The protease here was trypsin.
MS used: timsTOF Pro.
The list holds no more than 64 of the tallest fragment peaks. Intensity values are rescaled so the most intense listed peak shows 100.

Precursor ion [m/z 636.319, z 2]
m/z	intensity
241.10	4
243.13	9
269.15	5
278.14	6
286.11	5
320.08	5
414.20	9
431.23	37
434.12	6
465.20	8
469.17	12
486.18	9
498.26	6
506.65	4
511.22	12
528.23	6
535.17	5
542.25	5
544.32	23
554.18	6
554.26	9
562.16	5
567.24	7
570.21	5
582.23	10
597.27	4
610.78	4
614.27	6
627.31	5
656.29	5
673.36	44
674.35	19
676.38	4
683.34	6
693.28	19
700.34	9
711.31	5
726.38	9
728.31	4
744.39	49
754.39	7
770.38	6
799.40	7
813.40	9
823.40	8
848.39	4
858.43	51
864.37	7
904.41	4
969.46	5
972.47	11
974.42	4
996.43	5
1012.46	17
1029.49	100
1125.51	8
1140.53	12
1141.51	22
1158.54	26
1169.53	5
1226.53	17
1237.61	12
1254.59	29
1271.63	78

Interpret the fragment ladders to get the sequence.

Precursor m/z 636.319 at 2+ works out to 1270.623 Da neutral mass.

y series, C-terminal end first, starting from the mass of water plus a proton (19.018):
y? 431.23: +412.21 = residues left unassigned
y? 544.32: +113.09 = L/I
y? 673.36: +129.04 = E
y? 744.39: +71.03 = A
y? 858.43: +114.04 = N
y? 972.47: +114.04 = N
y? 1029.49: +57.02 = G
y? 1158.54: +129.05 = E
What is left from the last y ion to MH+: 113.09 = L/I

b series, N-terminal end first, starting from the mass of a proton (1.007):
b2 243.13: +242.12 = tentatively E + L/I, or K + N, order unknown
b4 414.20: +171.07 = tentatively G + N, order unknown
b5 528.23: +114.03 = N
b7 728.31: +200.08 = tentatively A + E, order unknown
b? 969.46: +241.15 = tentatively L/I + Q, order unknown
Subtract the last b ion from the whole peptide (MH+, less water): 284.16 = tentatively Q + R, order unknown

Between the cleavages of b 969.46 and y 431.23, by the precursor mass: 128.05 = tentatively Q, or A + G, order unknown

The steps fix LEGNNAEL<gap 128.05><gap 284.16>, where a mass stands for residues that they leave open. L is written for L/I.

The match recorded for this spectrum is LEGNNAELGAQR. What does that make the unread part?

GA weighs 128.059, for the gap of 128.05.
QR weighs 284.160, for the gap of 284.16.
The peptide's calculated mass is 1270.627 Da.

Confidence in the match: 0.99
Fragment ions:
431.23 → y4
544.32 → y5 +L
673.36 → y6 +E
744.39 → y7 +A
858.43 → y8 +N
972.47 → y9 +N
1029.49 → y10 +G
1158.54 → y11 +E
243.13 → b2 +LE
414.20 → b4 +GN
528.23 → b5 +N
728.31 → b7 +AE
969.46 → b10 +LGA
726.38 → y7-H2O
1012.46 → y10-NH3
1140.53 → y11-H2O
1141.51 → y11-NH3
511.22 → b5-NH3
823.40 → b8-H2O
627.31 → precursor-H2O^2+
1271.63 → precursor
286.11 → int GNN